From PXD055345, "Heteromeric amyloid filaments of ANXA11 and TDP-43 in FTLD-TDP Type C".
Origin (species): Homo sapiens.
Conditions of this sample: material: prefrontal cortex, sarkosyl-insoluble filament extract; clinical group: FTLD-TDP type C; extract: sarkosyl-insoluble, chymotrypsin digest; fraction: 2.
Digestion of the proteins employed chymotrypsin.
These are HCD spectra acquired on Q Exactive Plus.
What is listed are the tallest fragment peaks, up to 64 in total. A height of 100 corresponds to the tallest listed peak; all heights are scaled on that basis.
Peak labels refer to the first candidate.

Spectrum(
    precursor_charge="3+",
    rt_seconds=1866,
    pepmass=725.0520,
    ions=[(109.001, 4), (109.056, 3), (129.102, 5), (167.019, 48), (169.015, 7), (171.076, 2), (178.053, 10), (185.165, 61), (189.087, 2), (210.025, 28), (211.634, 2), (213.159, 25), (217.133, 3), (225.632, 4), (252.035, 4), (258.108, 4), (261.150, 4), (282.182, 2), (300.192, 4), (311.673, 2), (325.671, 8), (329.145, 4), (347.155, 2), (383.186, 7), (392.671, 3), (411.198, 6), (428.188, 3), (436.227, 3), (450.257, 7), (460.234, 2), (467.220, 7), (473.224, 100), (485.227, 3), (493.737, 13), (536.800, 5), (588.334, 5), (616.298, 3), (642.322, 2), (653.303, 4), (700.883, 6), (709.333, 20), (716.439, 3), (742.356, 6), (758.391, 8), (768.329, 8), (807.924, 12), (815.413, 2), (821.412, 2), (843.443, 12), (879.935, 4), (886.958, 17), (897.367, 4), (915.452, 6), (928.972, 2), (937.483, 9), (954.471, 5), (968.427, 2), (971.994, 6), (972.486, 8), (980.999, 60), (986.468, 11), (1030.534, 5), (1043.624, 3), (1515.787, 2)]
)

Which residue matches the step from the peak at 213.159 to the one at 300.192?
The separation is 87.033, consistent with serine (S) at residue mass 87.032.

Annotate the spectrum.
588.334 y_5+
1043.624 y_9+
700.883 y_12++ +NNE
1515.787 y_13+ +D
758.391 y_13++
807.924 y_14++ +V
843.443 y_15++ +A
886.958 y_16++ +S
937.483 y_17++ +T
980.999 y_18++ +S
1030.534 y_19++ +V
213.159 b_2+ +LV
300.192 b_3+ +S
928.972 y_17-NH3++
971.994 y_18-H2O++
972.486 y_18-NH3++
282.182 b_3-H2O+
185.165 a_2+
329.145 internal-VDN
347.155 internal-STSA

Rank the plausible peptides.
1. LVSTSAVDNNEAQKKKQEAL (99%)

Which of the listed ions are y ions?
y5, y9, y12, y13, y14, y15, y16, y17, y18 and y19.